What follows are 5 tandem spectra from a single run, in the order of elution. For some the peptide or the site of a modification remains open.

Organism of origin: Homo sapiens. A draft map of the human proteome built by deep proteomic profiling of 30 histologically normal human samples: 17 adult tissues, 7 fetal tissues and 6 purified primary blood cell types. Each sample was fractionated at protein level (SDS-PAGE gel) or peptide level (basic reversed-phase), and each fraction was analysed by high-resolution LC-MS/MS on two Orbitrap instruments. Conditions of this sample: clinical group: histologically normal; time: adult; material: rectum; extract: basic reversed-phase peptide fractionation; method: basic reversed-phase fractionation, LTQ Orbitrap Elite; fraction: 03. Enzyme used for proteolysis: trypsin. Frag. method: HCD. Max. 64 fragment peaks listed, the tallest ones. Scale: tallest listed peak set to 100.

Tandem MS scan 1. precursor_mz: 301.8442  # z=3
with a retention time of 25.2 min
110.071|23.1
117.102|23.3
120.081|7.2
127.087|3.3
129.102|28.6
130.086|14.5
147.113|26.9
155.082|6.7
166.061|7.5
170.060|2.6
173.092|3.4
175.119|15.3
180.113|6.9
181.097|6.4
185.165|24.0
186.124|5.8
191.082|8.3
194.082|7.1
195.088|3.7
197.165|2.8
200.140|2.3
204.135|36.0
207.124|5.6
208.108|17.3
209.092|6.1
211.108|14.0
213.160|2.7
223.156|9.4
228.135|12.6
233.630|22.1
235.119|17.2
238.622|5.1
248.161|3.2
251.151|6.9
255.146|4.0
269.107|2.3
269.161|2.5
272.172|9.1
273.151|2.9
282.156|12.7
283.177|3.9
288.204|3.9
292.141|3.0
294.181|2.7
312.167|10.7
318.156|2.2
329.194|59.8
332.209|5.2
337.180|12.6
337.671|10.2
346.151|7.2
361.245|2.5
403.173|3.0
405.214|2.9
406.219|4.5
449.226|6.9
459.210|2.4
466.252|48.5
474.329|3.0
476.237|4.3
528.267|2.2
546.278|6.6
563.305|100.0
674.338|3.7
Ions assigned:
* 110.071 = immonium H
* 127.087 = internal-GP-CO
* 155.082 = internal-GP
* 175.119 = y(1)
* 185.165 = a(2)
* 195.088 = internal-HG
* 200.140 = internal-VQ-CO
* 207.124 = internal-PH-CO
* 213.160 = b(2)
* 228.135 = internal-VQ
* 233.630 = y(4)^2+
* 235.119 = internal-PH
* 255.146 = y(2)-NH3
* 272.172 = y(2)
* 282.156 = y(5)^2+
* 292.141 = internal-PHG
* 312.167 = y(3)-NH3
* 329.194 = y(3)
* 337.671 = y(6)-NH3^2+
* 449.226 = y(4)-NH3
* 466.252 = y(4)
* 546.278 = y(5)-NH3
* 563.305 = y(5)
* 674.338 = y(6)-NH3
Likeliest peptide: LVQPHGPR (prob. 99%)
Precursor error: +2.4 ppm | Intensity explained: 56% | Cleavages seen: 6 of 7 | Source protein: Diamine oxidase [copper-containing] (AOC1, P19801) | Residues: 302-309

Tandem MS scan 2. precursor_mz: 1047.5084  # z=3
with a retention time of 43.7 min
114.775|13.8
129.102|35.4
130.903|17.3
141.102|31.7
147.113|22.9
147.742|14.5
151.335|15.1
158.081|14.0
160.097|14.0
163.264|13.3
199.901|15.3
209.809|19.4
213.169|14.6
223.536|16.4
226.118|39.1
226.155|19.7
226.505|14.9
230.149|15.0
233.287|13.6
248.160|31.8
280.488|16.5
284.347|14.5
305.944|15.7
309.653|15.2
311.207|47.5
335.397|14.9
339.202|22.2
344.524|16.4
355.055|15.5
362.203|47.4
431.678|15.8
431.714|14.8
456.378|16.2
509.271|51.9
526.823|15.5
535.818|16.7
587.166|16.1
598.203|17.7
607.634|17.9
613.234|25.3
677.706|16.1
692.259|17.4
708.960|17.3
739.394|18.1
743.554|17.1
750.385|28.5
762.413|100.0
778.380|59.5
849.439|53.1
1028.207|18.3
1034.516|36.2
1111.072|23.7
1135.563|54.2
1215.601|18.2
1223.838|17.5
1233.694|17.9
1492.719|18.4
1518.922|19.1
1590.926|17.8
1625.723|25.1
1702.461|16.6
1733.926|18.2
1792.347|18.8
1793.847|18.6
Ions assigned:
* 129.102 = y(1)-H2O
* 141.102 = a(2)
* 147.113 = y(1)
* 226.118 = b(3)
* 226.155 = internal-PK
* 230.149 = y(2)-H2O
* 248.160 = y(2)
* 311.207 = a(4)
* 339.202 = b(4)
* 362.203 = y(3)
* 509.271 = y(4)
* 750.385 = a(8)
* 762.413 = y(7)
* 778.380 = b(8)
* 849.439 = y(8)
* 1034.516 = y(10)
* 1135.563 = y(11)
* 1215.601 = b(12)
Likeliest peptide: APGLSSQHPKPDTTVSGDTETGQSPGVFNTK (prob. 90%)
Precursor error: -0.8 ppm | Intensity explained: 48% | Cleavages seen: 12 of 30 | Source protein: EMILIN-2 (EMILIN2, Q9BXX0) | Residues: 225-255

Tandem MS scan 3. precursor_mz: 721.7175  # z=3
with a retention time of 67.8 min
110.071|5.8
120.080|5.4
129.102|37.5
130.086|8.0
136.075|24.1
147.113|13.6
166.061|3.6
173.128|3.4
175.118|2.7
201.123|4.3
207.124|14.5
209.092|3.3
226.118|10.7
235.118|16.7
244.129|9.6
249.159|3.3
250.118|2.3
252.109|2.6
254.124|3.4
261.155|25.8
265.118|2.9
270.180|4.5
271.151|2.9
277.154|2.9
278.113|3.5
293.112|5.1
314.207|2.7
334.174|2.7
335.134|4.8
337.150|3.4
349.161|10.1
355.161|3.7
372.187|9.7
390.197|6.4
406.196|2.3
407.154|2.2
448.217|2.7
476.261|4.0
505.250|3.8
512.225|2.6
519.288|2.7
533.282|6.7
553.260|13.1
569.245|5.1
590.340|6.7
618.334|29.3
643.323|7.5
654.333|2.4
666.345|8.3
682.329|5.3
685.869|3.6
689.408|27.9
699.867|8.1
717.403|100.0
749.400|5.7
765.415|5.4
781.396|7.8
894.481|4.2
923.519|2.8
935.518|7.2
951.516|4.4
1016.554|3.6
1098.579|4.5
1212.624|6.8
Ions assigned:
* 110.071 = immonium H
* 120.080 = immonium F
* 129.102 = y(1)-H2O
* 130.086 = y(1)-NH3
* 136.075 = immonium Y
* 147.113 = y(1)
* 173.128 = internal-SL-CO
* 201.123 = internal-SL
* 207.124 = internal-PH-CO
* 235.118 = internal-PH
* 244.129 = y(2)-NH3
* 249.159 = internal-LY-CO
* 250.118 = internal-NY-CO
* 252.109 = internal-HN
* 254.124 = b(2)-NH3
* 261.155 = y(2)
* 265.118 = internal-YE-CO
* 270.180 = internal-GLV
* 271.151 = b(2)
* 277.154 = internal-LY
* 278.113 = internal-NY
* 293.112 = internal-YE
* 334.174 = internal-YGL
* 335.134 = internal-NYG
* 349.161 = internal-PHN
* 372.187 = y(3)-H2O
* 390.197 = y(3)
* 406.196 = internal-LYE
* 407.154 = internal-YEN
* 448.217 = internal-NYGL
* 476.261 = b(8)^2+
* 505.250 = b(4)
* 512.225 = internal-PHNY
* 533.282 = b(9)^2+
* 553.260 = y(4)
* 569.245 = internal-PHNYG
* 590.340 = a(5)
* 618.334 = b(5)
* 643.323 = b(11)^2+
* 666.345 = y(5)
* 682.329 = internal-PHNYGL
* 689.408 = a(6)
* 699.867 = b(12)^2+
* 717.403 = b(6)
* 749.400 = b(13)^2+
* 765.415 = y(6)
* 923.519 = a(8)
* 935.518 = y(8)
* 951.516 = b(8)
* 1098.579 = y(9)
* 1212.624 = y(10)
Likeliest peptide: NRFSLVPHNYGLVLYENK (prob. 99%)
Precursor error: +1.6 ppm | Intensity explained: 90% | Cleavages seen: 14 of 17 | Source protein: Protein Niban 2 (NIBAN2, Q96TA1) | Residues: 87-104

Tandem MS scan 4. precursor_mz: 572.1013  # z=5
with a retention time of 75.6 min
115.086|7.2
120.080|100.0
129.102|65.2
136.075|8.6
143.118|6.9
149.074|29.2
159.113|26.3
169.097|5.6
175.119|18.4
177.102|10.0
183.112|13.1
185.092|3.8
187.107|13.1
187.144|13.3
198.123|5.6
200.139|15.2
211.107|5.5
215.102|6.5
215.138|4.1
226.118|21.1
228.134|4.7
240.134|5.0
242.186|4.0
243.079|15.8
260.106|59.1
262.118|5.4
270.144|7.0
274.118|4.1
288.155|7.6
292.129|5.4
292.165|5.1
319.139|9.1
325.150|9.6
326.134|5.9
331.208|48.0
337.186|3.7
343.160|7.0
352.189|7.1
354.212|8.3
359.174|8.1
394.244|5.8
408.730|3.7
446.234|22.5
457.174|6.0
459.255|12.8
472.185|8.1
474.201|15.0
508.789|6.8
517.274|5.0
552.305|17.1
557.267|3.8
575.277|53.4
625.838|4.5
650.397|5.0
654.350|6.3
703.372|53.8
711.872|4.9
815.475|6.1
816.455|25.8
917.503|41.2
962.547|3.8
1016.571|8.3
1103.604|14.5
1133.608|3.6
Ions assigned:
* 120.080 = immonium F
* 136.075 = immonium Y
* 159.113 = internal-SV-CO
* 169.097 = internal-SV-H2O
* 175.119 = y(1)
* 187.107 = internal-SV
* 187.144 = internal-TL-CO
* 198.123 = internal-PQ-CO
* 200.139 = internal-QV-CO
* 215.102 = internal-VD
* 215.138 = internal-TL
* 226.118 = internal-PQ
* 228.134 = internal-QV
* 242.186 = internal-LK
* 243.079 = b(2)-NH3
* 260.106 = b(2)
* 262.118 = internal-FN
* 270.144 = internal-SVT-H2O
* 274.118 = internal-GFS-H2O
* 288.155 = internal-SVT
* 292.129 = internal-GFS
* 292.165 = internal-KY
* 319.139 = internal-FNG
* 331.208 = y(3)
* 343.160 = internal-QVD
* 352.189 = y(6)^2+
* 354.212 = internal-PQK
* 359.174 = b(3)
* 408.730 = y(7)^2+
* 446.234 = y(4)
* 457.174 = b(4)-NH3
* 459.255 = y(8)^2+
* 474.201 = b(4)
* 508.789 = y(9)^2+
* 517.274 = internal-PQKY
* 552.305 = y(10)^2+
* 557.267 = y(5)-H2O
* 575.277 = y(5)
* 625.838 = y(11)^2+
* 654.350 = y(12)^2+
* 703.372 = y(6)
* 816.455 = y(7)
* 917.503 = y(8)
* 1016.571 = y(9)
* 1103.604 = y(10)
Likeliest peptide: MQVDPQKYKGIFNGFSVTLKEDGVR (prob. 99%)
Precursor error: +2.1 ppm | Intensity explained: 79% | Cleavages seen: 14 of 24 | Source protein: Solute carrier family 25 member 3 (SLC25A3, Q00325) | Residues: 93-117

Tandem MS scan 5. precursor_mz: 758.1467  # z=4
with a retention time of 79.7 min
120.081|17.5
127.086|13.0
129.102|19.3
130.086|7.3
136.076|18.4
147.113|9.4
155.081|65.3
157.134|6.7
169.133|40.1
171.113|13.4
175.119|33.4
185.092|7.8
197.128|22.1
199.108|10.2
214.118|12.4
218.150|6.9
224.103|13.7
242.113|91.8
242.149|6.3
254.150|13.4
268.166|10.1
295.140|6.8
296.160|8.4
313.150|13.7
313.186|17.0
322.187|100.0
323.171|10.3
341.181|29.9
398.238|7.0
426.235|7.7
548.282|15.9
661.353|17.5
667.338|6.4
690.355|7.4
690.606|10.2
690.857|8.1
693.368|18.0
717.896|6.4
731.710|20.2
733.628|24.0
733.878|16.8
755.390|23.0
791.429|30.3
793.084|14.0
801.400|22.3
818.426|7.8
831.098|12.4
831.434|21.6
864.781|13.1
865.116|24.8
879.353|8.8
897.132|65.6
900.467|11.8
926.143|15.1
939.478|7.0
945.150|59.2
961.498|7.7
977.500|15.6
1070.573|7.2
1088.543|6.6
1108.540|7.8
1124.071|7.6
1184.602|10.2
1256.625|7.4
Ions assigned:
* 120.081 = immonium F
* 127.086 = internal-PG-CO
* 155.081 = internal-PG
* 169.133 = a(2)
* 171.113 = internal-GL
* 175.119 = y(1)
* 185.092 = internal-SP
* 197.128 = b(2)
* 199.108 = internal-PT
* 214.118 = internal-VGG
* 224.103 = internal-PGS-H2O
* 242.113 = internal-PGS
* 254.150 = b(3)
* 313.186 = a(4)
* 322.187 = y(2)
* 323.171 = b(4)-H2O
* 341.181 = b(4)
* 548.282 = y(4)
* 661.353 = y(12)^2+
* 693.368 = y(18)^3+
* 717.896 = y(13)^2+
* 791.429 = y(14)^2+
* 801.400 = y(7)-NH3
* 818.426 = y(7)
* 831.098 = y(22)^3+
* 831.434 = y(22)^3+ 13C
* 864.781 = y(23)^3+
* 865.116 = y(23)^3+ 13C
* 897.132 = y(24)^3+
* 900.467 = y(8)-NH3
* 926.143 = y(25)^3+
* 945.150 = y(26)^3+
* 961.498 = y(17)^2+
* 977.500 = y(27)^3+
* 1070.573 = y(10)-NH3
Likeliest peptide: VPGSPTN(deam)LANRQPDFISFGLVGGRPEFR (prob. 50%); else VPGSPTNLAN(deam)RQPDFISFGLVGGRPEFR (prob. 40%)
Source protein: Basement membrane-specific heparan sulfate proteoglycan core protein (HSPG2, P98160) | Residues: 3709-3736